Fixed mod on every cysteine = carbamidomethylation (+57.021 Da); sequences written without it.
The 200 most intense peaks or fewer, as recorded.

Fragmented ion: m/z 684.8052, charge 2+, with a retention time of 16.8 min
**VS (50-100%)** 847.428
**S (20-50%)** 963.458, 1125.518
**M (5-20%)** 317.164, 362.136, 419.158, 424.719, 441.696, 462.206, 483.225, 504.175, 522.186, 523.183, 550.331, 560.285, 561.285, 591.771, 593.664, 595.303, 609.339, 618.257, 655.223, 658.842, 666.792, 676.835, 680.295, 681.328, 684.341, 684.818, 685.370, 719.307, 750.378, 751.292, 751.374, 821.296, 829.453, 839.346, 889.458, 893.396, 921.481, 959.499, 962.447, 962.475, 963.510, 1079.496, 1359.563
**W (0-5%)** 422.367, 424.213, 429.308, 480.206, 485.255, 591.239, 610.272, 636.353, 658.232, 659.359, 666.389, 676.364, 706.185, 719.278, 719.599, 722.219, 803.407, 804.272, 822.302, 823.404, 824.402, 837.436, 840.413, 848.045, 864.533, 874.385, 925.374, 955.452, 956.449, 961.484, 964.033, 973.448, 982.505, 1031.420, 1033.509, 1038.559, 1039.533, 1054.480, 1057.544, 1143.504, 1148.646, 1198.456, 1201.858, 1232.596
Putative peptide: DQYDPDSPLYR
Posterior probability: 99%
Modified residues: none
Chemical formula: C60H85N15O22
Mass error: -2.6 ppm
Matched intensity: 31%
Neutral mass: 1367.596 Da
Order taken from the database: D1-Q2, D6-S7, P8-L9, Y10-R11
Peaks accounted for:
y(7): 847.428
y(9): 1125.518
y(8): 962.447
b(4)-18: 504.175
b(4): 522.186
b(7): 821.296
y(6): 750.378
b(9): 1031.420
y(7)(2+): 424.213
b(7) isotope: 822.302
b(7)-17: 804.272

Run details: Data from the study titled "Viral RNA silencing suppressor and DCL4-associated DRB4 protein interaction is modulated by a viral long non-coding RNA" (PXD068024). Sample organism: Nicotiana benthamiana. Sample details: material: leaf; treatment: TurboID-EYFP-p14 (bait); extract: streptavidin enrichment of biotinylated proteins; dose: 200 µM biotin; time: 40 h post-infiltration plus 6 h biotin; method: timsTOF Pro 2, DDA. enzyme=trypsin.